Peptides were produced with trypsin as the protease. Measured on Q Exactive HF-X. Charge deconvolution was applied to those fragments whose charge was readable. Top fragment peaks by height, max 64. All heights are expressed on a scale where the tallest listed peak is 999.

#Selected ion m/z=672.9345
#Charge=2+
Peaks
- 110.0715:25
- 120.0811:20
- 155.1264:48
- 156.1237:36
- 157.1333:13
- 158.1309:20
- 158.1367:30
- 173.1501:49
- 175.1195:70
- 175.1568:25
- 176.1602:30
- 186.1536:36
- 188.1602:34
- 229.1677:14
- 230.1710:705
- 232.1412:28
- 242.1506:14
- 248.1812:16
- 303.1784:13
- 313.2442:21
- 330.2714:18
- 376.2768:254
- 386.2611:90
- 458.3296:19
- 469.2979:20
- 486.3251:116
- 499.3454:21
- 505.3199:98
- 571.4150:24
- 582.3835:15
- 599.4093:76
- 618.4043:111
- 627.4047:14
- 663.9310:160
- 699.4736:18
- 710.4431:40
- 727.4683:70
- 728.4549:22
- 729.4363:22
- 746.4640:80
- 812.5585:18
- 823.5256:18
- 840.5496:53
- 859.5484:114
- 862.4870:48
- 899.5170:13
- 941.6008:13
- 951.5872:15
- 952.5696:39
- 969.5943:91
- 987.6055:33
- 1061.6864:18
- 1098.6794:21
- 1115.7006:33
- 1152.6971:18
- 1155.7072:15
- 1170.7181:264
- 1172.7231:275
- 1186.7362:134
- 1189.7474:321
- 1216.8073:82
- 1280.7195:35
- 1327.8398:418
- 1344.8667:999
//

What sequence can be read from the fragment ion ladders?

The precursor ion at m/z 672.9345 carries charge 2+, so its neutral mass is 1343.854 Da.

The y series goes from the C-terminus, and its starting value is water plus a proton (19.018):
y1 376.2768: +357.2590 = K(+229.16)
y2 505.3199: +129.0431 = E
y3 618.4043: +113.0844 = L/I
y4 746.4640: +128.0597 = Q
y5 859.5484: +113.0844 = L/I
y6 1216.8073: +357.2589 = K(+229.16)
What is left from the last y ion to MH+: 128.05 = Q

We read the b series from the N-terminus, starting from a proton (1.007):
b2 486.3251: +485.3178 = a gap that could be K(+229.16) + Q
b3 599.4093: +113.0842 = L/I
b4 727.4683: +128.0590 = Q
b5 840.5496: +113.0813 = L/I
b6 969.5943: +129.0447 = E
(MH+ - H2O) less the final b ion: 357.26 = K(+229.16)

The matching peptide is QK(tmt)LQLEK(tmt); 1343.854 Da is its calculated mass. These steps cannot tell L from I.

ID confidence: 0.99
Fragment ions:
m/z 230.1710: cleaved tag
m/z 376.2768: y1
m/z 458.3296: a2
m/z 469.2979: b2-NH3
m/z 486.3251: b2
m/z 505.3199: y2
m/z 571.4150: a3
m/z 582.3835: b3-NH3
m/z 599.4093: b3
m/z 618.4043: y3
m/z 663.9310: precursor-H2O^2
m/z 699.4736: a4
m/z 710.4431: b4-NH3
m/z 727.4683: b4
m/z 728.4549: y4-H2O
m/z 729.4363: y4-NH3
m/z 746.4640: y4
m/z 812.5585: a5
m/z 823.5256: b5-NH3
m/z 840.5496: b5
m/z 859.5484: y5
m/z 941.6008: a6
m/z 951.5872: b6-H2O
m/z 952.5696: b6-NH3
m/z 969.5943: b6
m/z 1216.8073: y6
m/z 1344.8667: precursor